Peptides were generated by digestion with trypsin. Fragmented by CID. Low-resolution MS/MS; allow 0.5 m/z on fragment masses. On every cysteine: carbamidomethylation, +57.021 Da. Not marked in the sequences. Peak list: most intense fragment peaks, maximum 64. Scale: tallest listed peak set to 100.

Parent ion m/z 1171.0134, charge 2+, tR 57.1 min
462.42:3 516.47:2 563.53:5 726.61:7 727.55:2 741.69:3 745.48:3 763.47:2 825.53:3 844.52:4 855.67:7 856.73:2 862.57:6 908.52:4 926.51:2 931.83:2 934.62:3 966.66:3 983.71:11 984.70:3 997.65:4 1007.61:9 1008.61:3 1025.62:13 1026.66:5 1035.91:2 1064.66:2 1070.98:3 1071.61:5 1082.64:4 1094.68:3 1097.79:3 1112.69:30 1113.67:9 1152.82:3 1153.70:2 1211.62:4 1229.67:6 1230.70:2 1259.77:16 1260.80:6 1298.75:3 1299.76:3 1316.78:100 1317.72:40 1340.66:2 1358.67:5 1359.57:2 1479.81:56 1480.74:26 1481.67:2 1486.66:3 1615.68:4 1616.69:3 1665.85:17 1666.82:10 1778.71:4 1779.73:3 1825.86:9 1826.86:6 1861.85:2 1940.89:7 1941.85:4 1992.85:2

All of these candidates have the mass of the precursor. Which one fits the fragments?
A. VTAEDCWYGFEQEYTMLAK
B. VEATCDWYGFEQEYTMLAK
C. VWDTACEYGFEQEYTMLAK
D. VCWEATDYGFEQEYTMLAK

A

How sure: very high, 99%
Fragment matches:
  1316.78 y11
  1479.81 y12
  1317.72 y11 13C
  1112.69 y9
  1480.74 y12 13C
  1665.85 y13
  1259.77 y10
  1025.62 b8
  983.71 y8
  1666.82 y13 13C
  1825.86 y14
  1113.67 y9 13C
  1007.61 b8-H2O
  855.67 y7
  1940.89 y15
  726.61 y6
  1229.67 b10
  1826.86 y14 13C
  862.57 b7
  1260.80 y10 13C
  1026.66 b8 13C
  1358.67 b11
  563.53 y5
  1615.68 b13
  1941.85 y15 13C
  1778.71 b14
  1082.64 b9
  844.52 b7-H2O
  997.65 a8
  1211.62 b10-H2O
  966.66 y8-NH3
  1486.66 b12
  984.70 y8 13C
  462.42 y4
  1779.73 b14 13C
  1616.69 b13 13C
  1299.76 y11-NH3
  1094.68 y9-H2O
  1298.75 y11-H2O
  1008.61 b8-H2O 13C
  1230.70 b10 13C
  727.55 y6 13C
  1992.85 b16-H2O
  1359.57 b11 13C
  1340.66 b11-H2O
  516.47 b5
  1064.66 b9-H2O
  1861.85 b15-H2O
  856.73 y7 13C